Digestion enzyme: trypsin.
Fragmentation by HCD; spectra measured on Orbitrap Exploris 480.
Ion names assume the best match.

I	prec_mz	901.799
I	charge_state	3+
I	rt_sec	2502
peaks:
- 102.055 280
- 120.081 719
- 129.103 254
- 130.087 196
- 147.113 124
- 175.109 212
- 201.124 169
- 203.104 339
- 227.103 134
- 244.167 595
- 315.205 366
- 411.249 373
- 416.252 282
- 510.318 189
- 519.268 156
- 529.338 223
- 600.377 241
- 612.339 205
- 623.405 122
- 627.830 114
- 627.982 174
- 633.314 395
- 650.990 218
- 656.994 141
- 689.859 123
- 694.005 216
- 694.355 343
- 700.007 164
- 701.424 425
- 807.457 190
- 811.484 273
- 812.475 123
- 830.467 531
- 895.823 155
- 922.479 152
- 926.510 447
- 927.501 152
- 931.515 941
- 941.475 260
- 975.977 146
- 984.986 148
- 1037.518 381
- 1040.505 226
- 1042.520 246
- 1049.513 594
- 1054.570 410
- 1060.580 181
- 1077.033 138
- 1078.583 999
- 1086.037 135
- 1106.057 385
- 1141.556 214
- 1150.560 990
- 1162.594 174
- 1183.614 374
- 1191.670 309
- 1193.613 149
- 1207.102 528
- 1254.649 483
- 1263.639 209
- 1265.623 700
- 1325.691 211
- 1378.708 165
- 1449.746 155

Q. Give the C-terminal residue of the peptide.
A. Arginine, R.

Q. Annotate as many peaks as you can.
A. 411.249 (y3 +HVR); 510.318 (y4 +V); 623.405 (y5 +L); 811.484 (y7 +ST); 926.510 (y8 +D); 1054.570 (y9 +Q); 1183.614 (y10 +E); 1254.649 (y11 +A); 627.830 (y11^2); 1325.691 (y12 +A); 807.457 (b7); 922.479 (b8 +D); 1037.518 (b9 +D); 1265.623 (b11 +LD); 633.314 (b11^2); 1378.708 (b12 +L); 689.859 (b12^2); 1449.746 (b13 +A); 1207.102 (b22-17^2); 102.055 (imm. E); 120.081 (imm. F)

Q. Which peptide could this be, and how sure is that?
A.
- SRVFGFIDDLDLAAEQDSTLVHVR [almost certain]
Another precursor seems to contribute: TTPEGSIKPFEGKPEAGDLESELLFTETALTAPK (4+, m/z 901.72): 147.113 (y1); 203.104 (b2); 244.167 (y2); 315.205 (y3); 416.252 (y4); 529.338 (y5); 600.377 (y6); 701.424 (y7); 830.467 (y8); 931.515 (y9); 1078.583 (y10); 1191.670 (y11)